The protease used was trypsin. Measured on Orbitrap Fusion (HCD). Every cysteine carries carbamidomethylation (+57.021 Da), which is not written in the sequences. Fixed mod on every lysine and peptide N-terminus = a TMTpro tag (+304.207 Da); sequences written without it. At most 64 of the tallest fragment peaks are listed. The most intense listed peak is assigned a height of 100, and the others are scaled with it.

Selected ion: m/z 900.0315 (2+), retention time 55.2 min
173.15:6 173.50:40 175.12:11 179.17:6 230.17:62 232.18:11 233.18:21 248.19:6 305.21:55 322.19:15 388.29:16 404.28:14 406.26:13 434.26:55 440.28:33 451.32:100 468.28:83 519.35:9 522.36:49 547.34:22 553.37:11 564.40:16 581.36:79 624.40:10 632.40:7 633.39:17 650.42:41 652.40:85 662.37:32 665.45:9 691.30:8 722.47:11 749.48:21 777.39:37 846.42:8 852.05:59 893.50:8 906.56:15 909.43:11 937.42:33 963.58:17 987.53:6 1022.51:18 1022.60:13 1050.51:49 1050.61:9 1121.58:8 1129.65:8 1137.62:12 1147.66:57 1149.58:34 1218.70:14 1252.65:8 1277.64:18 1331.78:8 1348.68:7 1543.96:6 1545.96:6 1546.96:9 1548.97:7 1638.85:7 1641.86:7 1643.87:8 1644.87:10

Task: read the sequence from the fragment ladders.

The precursor is at m/z 900.0315, its charge is 2+, and its neutral mass is 1798.048 Da.

y series from the C-terminal end, starting value H2O + H+ (19.018):
y1 451.32: +432.30 = K(+304.21)
y2 564.40: +113.08 = L/I
y3 665.45: +101.05 = T
y4 722.47: +57.02 = G
y6 906.56: +184.09 = possibly P + S
y7 963.58: +57.02 = G
y8 1050.61: +87.03 = S
y9 1147.66: +97.05 = P
y10 1218.70: +71.04 = A
y11 1331.78: +113.08 = L/I
MH+ exceeds the last y ion by 467.28, corresponding to Y with the terminal +304.21

b series, N-terminal residue first, counted from a proton (1.007):
b1 468.28: +467.27 = Y with the terminal +304.21
b2 581.36: +113.08 = L/I
b3 652.40: +71.04 = A
b 893.50: +241.10 = a stretch of undetermined residues

These steps get as far as YLAPSG<gap 184.09>GTLK, leaving the gaps open. L stands for leucine or isoleucine, which have the same mass.

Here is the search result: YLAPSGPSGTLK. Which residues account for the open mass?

- PS: calculated 184.085, observed 184.09
Total: 1798.049 Da calculated, 1798.048 Da from the precursor.

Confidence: almost certain
Fragment matches:
* 451.32 = y1 +K
* 564.40 = y2 +L
* 665.45 = y3 +T
* 722.47 = y4 +G
* 906.56 = y6 +PS
* 963.58 = y7 +G
* 1050.61 = y8 +S
* 1147.66 = y9 +P
* 1218.70 = y10 +A
* 1331.78 = y11 +L
* 468.28 = b1 +Y
* 581.36 = b2 +L
* 652.40 = b3 +A
* 893.50 = b6 +PSG
* 1129.65 = y9-18
* 440.28 = a1
* 553.37 = a2
* 624.40 = a3
* 305.21 = intact tag
Probable second peptide in the scan: EIDDCLVQAK (2+), giving y2 522.36, b2 547.34, y3 650.42, b3 662.37, y4 749.48, b4 777.39, b5 937.42, y6 1022.60, b6 1050.51, y7 1137.62, b7 1149.58, y8 1252.65, b8 1277.64, b9 1348.68